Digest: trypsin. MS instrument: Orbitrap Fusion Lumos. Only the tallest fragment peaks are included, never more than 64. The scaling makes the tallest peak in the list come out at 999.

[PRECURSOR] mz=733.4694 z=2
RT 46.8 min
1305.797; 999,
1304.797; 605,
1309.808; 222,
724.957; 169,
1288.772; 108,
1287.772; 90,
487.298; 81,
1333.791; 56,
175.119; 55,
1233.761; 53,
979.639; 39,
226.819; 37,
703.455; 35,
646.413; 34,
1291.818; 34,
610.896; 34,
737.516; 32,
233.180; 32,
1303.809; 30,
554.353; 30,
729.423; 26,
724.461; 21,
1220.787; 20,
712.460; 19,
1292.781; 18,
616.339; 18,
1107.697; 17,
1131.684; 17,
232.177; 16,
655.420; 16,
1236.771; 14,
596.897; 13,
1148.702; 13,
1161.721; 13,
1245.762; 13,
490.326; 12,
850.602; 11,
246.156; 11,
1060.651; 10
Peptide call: (+304.21)-K(+304.21)IEQIAR
Certainty: 50%
Alternatives: (+304.21)-K(+304.21)IEQLAR, probability 50%
Peak labels (top candidate):
ion	m/z
parent-NH3^2	724.957
y4	487.298
y1	175.119
b3	979.639
b6^2	646.413
b6	1291.818
b5^2	610.896
b1	737.516
b4^2	554.353
y6	729.423
parent-H2O^2	724.461
b5	1220.787
y5	616.339
b4	1107.697
b2	850.602
y2	246.156